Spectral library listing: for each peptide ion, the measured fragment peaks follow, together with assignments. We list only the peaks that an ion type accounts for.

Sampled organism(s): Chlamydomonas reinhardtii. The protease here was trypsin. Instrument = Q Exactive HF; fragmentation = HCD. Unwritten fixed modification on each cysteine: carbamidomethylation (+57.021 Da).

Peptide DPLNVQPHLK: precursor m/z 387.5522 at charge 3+
101.071;414 immonium Q
110.072;154 immonium H
129.102;391 y1-H2O
130.086;176 y1-NH3
147.113;384 y1
185.092;819 a2
213.088;304 b2
247.657;162 y4²⁺
260.197;301 y2
303.175;149 y5-NH3²⁺
397.256;361 y3
440.214;232 b4
494.310;999 y4
605.343;329 y5-NH3
Est. probability: 99%

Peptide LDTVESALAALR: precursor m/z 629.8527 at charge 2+
157.133;65 internal AL-CO
175.119;322 y1
185.128;60 internal AL
199.071;63 internal DT-H2O
201.123;361 a2
217.082;295 internal DT
229.119;464 b2
312.155;380 b3-H2O
330.165;270 b3
359.240;126 y3
411.225;118 b4-H2O
430.277;185 y4
543.360;178 y5
614.398;189 y6
701.430;582 y7
812.462;113 y8-H2O
830.474;999 y8
929.540;250 y9
1030.588;173 y10
1145.612;118 y11
Est. probability: 99%

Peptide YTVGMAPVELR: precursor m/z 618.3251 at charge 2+
102.056;105 immonium E
104.053;198 immonium M
136.076;999 immonium Y
158.092;112 y1-NH3
173.129;266 internal TV-CO
175.119;574 y1
201.124;123 internal TV
237.123;660 a2
247.108;710 b2-H2O
265.118;411 b2
288.203;552 y2
307.186;175 y5²⁺
346.176;89 b3-H2O
516.311;97 y4
613.366;704 y5
684.406;447 y6
815.441;249 y7
872.466;932 y8
971.533;573 y9
Est. probability: 99%

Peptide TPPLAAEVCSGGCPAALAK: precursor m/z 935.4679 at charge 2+
129.102;198 y1-H2O
130.087;132 y1-NH3
147.113;223 y1
169.097;91 internal PA
171.113;999 a2
181.097;96 b2-H2O
183.149;178 internal PL-CO
199.108;667 b2
211.143;119 internal PL
218.149;311 y2
240.134;153 internal PAA
278.150;186 b3-H2O
282.181;244 internal PLA
296.161;293 b3
308.198;265 internal PPL
331.234;188 y3
353.218;164 internal PLAA
379.234;215 internal PPLA
381.251;124 a4
391.234;155 b4-H2O
402.271;209 y4
409.245;238 b4
450.270;102 internal PPLAA
462.270;112 b5-H2O
480.281;266 b5
482.262;89 internal PLAAE
523.320;91 a6
533.310;133 b6-H2O
551.316;168 b6
570.359;457 y6
579.311;148 internal PPLAAE
581.332;107 internal PLAAEV
680.361;146 b7
779.428;181 b8
884.941;371 y18²⁺
931.465;184 y10
1091.492;383 y11
1122.522;107 b12-H2O
1190.553;196 y12
1319.607;144 y13
1390.636;232 y14
1461.662;187 y15
1671.817;400 y17
Est. probability: 99%

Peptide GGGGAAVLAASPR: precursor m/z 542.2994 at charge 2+
158.092;109 y1-NH3
172.072;126 b3
175.119;277 y1
186.087;111 internal GGA
201.098;92 a4
229.092;209 b4
255.145;242 y2-NH3
257.124;97 internal GGAA
272.136;254 a5
272.172;497 y2
284.196;92 internal AVL
300.130;248 b5
343.172;143 a6
353.156;151 b6-H2O
359.203;163 y3
371.167;278 b6
430.243;254 y4
452.224;135 b7-H2O
501.278;669 y5
614.362;999 y6
713.428;530 y7
784.467;504 y8
855.501;95 y9
Est. probability: 99%